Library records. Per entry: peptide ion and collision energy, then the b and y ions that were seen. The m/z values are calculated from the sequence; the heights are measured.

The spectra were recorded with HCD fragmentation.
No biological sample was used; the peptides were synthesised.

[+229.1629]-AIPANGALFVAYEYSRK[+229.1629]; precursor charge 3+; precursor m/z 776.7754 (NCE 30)
```text
301.207;29 [b1]
376.276;19 [y1]
391.740;6 [y4(2+)]
414.291;51 [b2]
537.793;2 [y6(2+)]
573.311;3 [y7(2+)]
582.381;3 [b4]
622.845;3 [y8(2+)]
696.380;5 [y9(2+)]
752.922;2 [y10(2+)]
753.446;4 [b6]
782.472;4 [y4]
788.440;1 [y11(2+)]
816.951;5 [y12(2+)]
824.483;12 [b7]
873.972;4 [y13(2+)]
909.491;4 [y14(2+)]
937.567;8 [b8]
958.017;100 [y15(2+)]
977.025;2 [b16(2+)]
1014.559;11 [y16(2+)]
1074.578;7 [y6]
1084.635;9 [b9]
1145.615;11 [y7]
1244.684;6 [y8]
1254.741;2 [b11]
1391.752;5 [y9]
1504.836;2 [y10]
```

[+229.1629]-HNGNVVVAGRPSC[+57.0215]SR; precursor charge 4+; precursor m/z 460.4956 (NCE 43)
```text
175.119;27 [y1]
184.118;25 [b1(2+)]
241.140;69 [b2(2+)]
262.151;6 [y2]
269.650;78 [b3(2+)]
303.637;11 [y5(2+)]
326.672;58 [b4(2+)]
367.229;100 [b1]
376.206;8 [b5(2+)]
410.198;6 [y7(2+)]
422.182;6 [y3]
445.717;48 [y8(2+)]
481.272;19 [b2]
495.251;83 [y9(2+)]
509.214;10 [y4]
538.294;26 [b3]
539.304;5 [b9(2+)]
544.785;44 [y10(2+)]
594.319;7 [y11(2+)]
606.266;83 [y5]
651.341;5 [y12(2+)]
652.336;64 [b4]
751.405;4 [b5]
```

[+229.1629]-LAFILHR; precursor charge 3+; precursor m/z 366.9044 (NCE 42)
```text
156.593;3 [y2(2+)]
175.119;23 [y1]
213.135;8 [y3(2+)]
312.178;39 [y2]
343.254;100 [b1]
414.291;83 [b2]
425.262;46 [y3]
538.346;10 [y4]
561.360;9 [b3]
685.414;1 [y5]
```

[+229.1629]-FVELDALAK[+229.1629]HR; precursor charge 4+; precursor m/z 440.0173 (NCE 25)
```text
175.119;3 [y1]
285.190;3 [y5(3+)]
308.870;5 [y6(3+)]
312.178;1 [y2]
335.222;3 [y3(2+)]
347.212;6 [y7(3+)]
370.740;25 [y4(2+)]
377.239;10 [b1]
384.907;7 [y8(3+)]
427.282;28 [y5(2+)]
462.801;50 [y6(2+)]
476.307;31 [b2]
520.314;100 [y7(2+)]
576.856;28 [y8(2+)]
605.350;57 [b3]
641.377;4 [y9(2+)]
718.434;6 [b4]
833.461;5 [b5]
904.498;2 [b6]
```

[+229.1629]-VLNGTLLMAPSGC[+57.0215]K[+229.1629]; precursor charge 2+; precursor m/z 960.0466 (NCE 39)
```text
329.239;83 [b1]
376.276;33 [y1]
442.323;37 [b2]
536.306;13 [y2]
556.366;24 [b3]
593.328;20 [y3]
613.387;15 [b4]
680.360;9 [y4]
714.435;39 [b5]
777.413;100 [y5]
827.519;41 [b6]
848.450;38 [y6]
940.603;38 [b7]
979.490;21 [y7]
1071.643;18 [b8]
1092.574;10 [y8]
1142.681;12 [b9]
1205.658;4 [y9]
1306.706;1 [y10]
1363.728;3 [y11]
1477.770;1 [y12]
1590.854;2 [y13]
```

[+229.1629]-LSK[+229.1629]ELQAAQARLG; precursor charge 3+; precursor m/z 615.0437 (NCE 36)
```text
343.254;1 [b1]
458.797;3 [b4(2+)]
515.339;2 [b5(2+)]
579.368;3 [b6(2+)]
614.887;6 [b7(2+)]
615.357;100 [y6]
650.405;3 [b8(2+)]
686.394;2 [y7]
714.435;2 [b9(2+)]
750.938;2 [y12(2+)]
814.453;1 [y8]
```

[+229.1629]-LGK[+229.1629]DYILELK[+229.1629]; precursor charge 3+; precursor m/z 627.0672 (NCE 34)
```text
343.254;6 [b1]
376.276;17 [y1]
379.270;3 [b3(2+)]
436.784;100 [b4(2+)]
489.360;21 [y2]
504.321;2 [y6(2+)]
518.316;26 [b5(2+)]
574.858;42 [b6(2+)]
618.402;22 [y3]
631.400;27 [b7(2+)]
695.921;26 [b8(2+)]
731.486;22 [y4]
740.463;1 [y8(2+)]
752.463;8 [b9(2+)]
768.974;12 [y9(2+)]
844.570;5 [y5]
872.561;1 [b4]
1007.634;15 [y6]
1035.624;1 [b5]
1122.661;2 [y7]
```

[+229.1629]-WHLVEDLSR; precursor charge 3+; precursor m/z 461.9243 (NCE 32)
```text
175.119;10 [y1]
262.151;6 [y2]
277.158;54 [b2(2+)]
333.700;28 [b3(2+)]
375.235;26 [y3]
383.234;4 [b4(2+)]
416.250;15 [b1]
447.755;3 [b5(2+)]
490.262;21 [y4]
505.269;7 [b6(2+)]
553.308;100 [b2]
619.305;74 [y5]
666.393;12 [b3]
718.373;56 [y6]
765.461;2 [b4]
831.457;11 [y7]
```

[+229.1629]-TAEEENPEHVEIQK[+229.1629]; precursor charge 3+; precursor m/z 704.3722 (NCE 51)
```text
331.218;54 [b1]
376.276;42 [y1]
402.255;57 [b2]
504.334;31 [y2]
531.298;100 [b3]
617.418;14 [y3]
660.340;90 [b4]
746.461;13 [y4]
789.383;70 [b5]
845.529;5 [y5]
903.426;53 [b6]
1000.478;4 [b7]
1129.521;5 [b8]
```

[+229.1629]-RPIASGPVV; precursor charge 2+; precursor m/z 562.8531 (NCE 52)
```text
118.086;12 [y1]
217.155;12 [y2]
314.207;7 [y3]
334.226;21 [b4(2+)]
377.742;48 [b5(2+)]
386.271;100 [b1]
406.253;50 [b6(2+)]
454.779;20 [b7(2+)]
483.324;17 [b2]
596.408;15 [b3]
667.445;14 [b4]
754.477;31 [b5]
811.499;52 [b6]
```

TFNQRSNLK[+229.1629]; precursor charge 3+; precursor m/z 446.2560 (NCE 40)
```text
249.123;7 [b2]
376.276;100 [y1]
423.772;9 [y5(2+)]
487.801;18 [y6(2+)]
489.360;20 [y2]
544.822;71 [y7(2+)]
603.403;14 [y3]
618.357;15 [y8(2+)]
690.435;26 [y4]
```

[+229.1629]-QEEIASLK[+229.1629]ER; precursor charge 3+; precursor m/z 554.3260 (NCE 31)
```text
175.119;56 [y1]
304.162;3 [y2]
358.229;11 [b1]
387.755;4 [y4(2+)]
431.271;4 [y5(2+)]
466.790;7 [y6(2+)]
487.271;16 [b2]
523.332;53 [y7(2+)]
587.853;22 [y8(2+)]
616.314;51 [b3]
652.375;25 [y9(2+)]
679.408;24 [b8(2+)]
729.398;18 [b4]
743.930;100 [b9(2+)]
800.435;12 [b5]
861.536;4 [y5]
887.467;9 [b6]
932.573;5 [y6]
```

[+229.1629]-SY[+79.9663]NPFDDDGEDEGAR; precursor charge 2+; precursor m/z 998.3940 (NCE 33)
```text
175.119;29 [y1]
303.178;35 [y3]
317.202;17 [b1]
432.220;93 [y4]
547.247;22 [y5]
560.232;18 [b2]
674.275;65 [b3]
733.311;100 [y7]
771.328;5 [b4]
848.338;55 [y8]
918.396;19 [b5]
963.365;60 [y9]
1033.423;56 [b6]
1078.392;16 [y10]
1148.450;30 [b7]
1263.477;50 [b8]
1322.513;34 [y12]
1436.556;7 [y13]
1449.541;8 [b10]
1564.568;22 [b11]
1693.610;6 [b12]
```

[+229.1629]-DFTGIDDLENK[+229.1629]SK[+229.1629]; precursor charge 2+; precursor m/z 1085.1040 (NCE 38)
```text
345.197;100 [b1]
376.276;33 [y1]
463.308;27 [y2]
492.266;37 [b2]
588.871;11 [y6(2+)]
593.313;23 [b3]
646.385;8 [y7(2+)]
650.335;34 [b4]
763.419;11 [b5]
788.951;2 [y10(2+)]
820.566;10 [y3]
878.446;23 [b6]
913.009;5 [y12(2+)]
934.609;12 [y4]
993.473;35 [b7]
1063.651;7 [y5]
1106.557;4 [b8]
1176.735;12 [y6]
1235.599;5 [b9]
1291.762;5 [y7]
1349.642;3 [b10]
1406.789;4 [y8]
```